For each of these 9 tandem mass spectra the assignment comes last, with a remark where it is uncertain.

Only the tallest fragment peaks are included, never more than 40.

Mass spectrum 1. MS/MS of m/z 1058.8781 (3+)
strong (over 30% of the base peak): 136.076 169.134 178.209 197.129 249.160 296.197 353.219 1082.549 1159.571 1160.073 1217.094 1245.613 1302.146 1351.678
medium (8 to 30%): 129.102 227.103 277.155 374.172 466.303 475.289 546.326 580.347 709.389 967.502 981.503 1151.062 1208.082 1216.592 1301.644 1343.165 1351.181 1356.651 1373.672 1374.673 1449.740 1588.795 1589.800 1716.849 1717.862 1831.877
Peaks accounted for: no assignments
First choice: unassigned

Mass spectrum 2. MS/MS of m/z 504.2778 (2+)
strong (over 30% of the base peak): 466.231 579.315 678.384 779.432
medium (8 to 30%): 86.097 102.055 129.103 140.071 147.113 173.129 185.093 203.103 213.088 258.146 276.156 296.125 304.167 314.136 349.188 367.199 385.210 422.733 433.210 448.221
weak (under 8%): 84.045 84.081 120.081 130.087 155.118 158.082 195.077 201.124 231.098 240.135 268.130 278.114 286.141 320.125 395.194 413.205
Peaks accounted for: no assignments
First choice: no peptide assigned

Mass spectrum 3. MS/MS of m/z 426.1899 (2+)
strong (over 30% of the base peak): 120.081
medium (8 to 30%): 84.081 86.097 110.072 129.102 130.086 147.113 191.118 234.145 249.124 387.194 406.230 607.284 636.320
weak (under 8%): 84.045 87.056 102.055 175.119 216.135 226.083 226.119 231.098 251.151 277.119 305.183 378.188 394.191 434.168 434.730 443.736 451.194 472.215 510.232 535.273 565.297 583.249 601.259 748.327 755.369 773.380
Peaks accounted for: no assignments
First choice: unknown

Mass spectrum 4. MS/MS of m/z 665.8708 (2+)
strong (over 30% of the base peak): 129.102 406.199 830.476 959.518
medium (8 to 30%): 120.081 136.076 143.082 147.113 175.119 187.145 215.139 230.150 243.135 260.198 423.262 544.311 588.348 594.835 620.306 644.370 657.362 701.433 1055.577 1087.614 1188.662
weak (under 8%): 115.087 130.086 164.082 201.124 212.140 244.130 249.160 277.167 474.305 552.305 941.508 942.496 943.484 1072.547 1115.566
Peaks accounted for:
175.119,y1 +R
474.305,y4 +SVL
588.348,y5 +N
701.433,y6 +I
830.476,y7 +E
959.518,y8 +E
1087.614,y9 +K
544.311,y9²⁺
1188.662,y10 +T
594.835,y10²⁺
243.135,b2 +(+42.01)-VT
943.484,b8
941.508,y8-H2O
942.496,y8-NH3
215.139,a2
212.140,internal TK-H2O
230.150,internal TK
First choice: (+42.01)-VTKEEINSVLR as its M+1 isotope (confidence 0.90)
Modifications: acetylation on the N-terminus | Order taken from the database: V9-L10

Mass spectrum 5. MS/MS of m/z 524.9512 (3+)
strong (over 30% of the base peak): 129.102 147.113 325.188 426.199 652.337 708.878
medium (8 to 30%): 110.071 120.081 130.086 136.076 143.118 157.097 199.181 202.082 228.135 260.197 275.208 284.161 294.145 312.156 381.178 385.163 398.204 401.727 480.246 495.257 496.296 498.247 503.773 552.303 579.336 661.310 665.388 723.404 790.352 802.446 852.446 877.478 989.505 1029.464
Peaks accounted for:
147.113,y1 +K
275.208,y2 +K
723.404,y6
852.446,y7 +E
989.505,y8 +H
495.257,y8²⁺
652.337,y11²⁺ +SNI
708.878,y12²⁺ +I
129.102,y1-H2O
130.086,y1-NH3
110.071,imm. H
120.081,imm. F
First choice: (+42.01)-IISNIHEVSFDKK as its M+1 isotope (confidence 0.99)
Modifications: acetylation on the N-terminus | Order taken from the database: S3-I5, V8-D11

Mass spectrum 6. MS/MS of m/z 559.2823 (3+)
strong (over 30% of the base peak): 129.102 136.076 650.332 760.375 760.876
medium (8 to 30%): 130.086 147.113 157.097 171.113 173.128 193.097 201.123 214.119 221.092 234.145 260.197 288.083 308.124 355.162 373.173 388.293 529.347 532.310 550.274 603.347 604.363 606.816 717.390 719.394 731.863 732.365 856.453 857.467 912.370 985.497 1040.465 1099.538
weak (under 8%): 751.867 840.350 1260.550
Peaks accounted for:
147.113,y1 +K
260.197,y2 +I
388.293,y3 +K
604.363,y5 +TD
719.394,y6 +D
856.453,y7 +H
985.497,y8 +E
1099.538,y9 +N
550.274,y9²⁺
606.816,y10²⁺ +I
650.332,y11²⁺ +S
731.863,y12²⁺ +Y
760.375,y13²⁺ +G
129.102,y1-H2O
130.086,y1-NH3
751.867,y13-NH3²⁺
173.128,internal SI-CO
193.097,internal GY-CO
201.123,internal SI
221.092,internal GY
308.124,internal GYS
136.076,imm. Y
732.365,y12²⁺ iso1
760.876,y13²⁺ iso1
857.467,y7 iso1
First choice: (+42.01)-LGYSINEHDTDKIK as its M+1 isotope (confidence 0.99)
Modifications: acetylation on the N-terminus | Order taken from the database: T10-D11

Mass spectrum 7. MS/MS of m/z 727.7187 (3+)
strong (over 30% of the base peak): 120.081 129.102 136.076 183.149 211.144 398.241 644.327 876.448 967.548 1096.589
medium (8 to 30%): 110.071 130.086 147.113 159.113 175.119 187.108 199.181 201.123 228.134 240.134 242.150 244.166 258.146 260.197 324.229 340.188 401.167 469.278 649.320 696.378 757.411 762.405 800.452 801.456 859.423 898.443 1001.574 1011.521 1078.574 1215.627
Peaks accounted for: no assignments
First choice: no reliable match

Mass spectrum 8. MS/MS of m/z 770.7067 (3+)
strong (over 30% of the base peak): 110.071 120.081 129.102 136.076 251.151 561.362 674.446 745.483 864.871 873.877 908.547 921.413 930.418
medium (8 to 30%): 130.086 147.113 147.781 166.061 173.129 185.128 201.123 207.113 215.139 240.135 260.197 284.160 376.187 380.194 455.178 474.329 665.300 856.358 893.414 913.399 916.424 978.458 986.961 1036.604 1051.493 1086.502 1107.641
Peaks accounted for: no assignments
First choice: unidentified

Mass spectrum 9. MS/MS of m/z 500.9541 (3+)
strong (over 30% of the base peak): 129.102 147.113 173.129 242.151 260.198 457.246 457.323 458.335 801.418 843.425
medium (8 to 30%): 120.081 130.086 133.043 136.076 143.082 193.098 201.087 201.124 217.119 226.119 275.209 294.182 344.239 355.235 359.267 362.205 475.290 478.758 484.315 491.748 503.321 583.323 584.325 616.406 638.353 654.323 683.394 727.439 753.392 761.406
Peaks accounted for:
147.113,y1 +K
260.198,y2 +I
359.267,y3 +V
129.102,b2²⁺ +KK
801.418,b7
130.086,y1-NH3
First choice: KKISDDNLN(+0.98)IVIK (confidence 0.60) or KKISDDN(+0.98)LNIVIK (confidence 0.15) or KKISDDNLNIVIK as its M+1 isotope (confidence 0.10)

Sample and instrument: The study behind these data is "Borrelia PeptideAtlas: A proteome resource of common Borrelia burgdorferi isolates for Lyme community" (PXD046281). The sample material stems from Borreliella burgdorferi. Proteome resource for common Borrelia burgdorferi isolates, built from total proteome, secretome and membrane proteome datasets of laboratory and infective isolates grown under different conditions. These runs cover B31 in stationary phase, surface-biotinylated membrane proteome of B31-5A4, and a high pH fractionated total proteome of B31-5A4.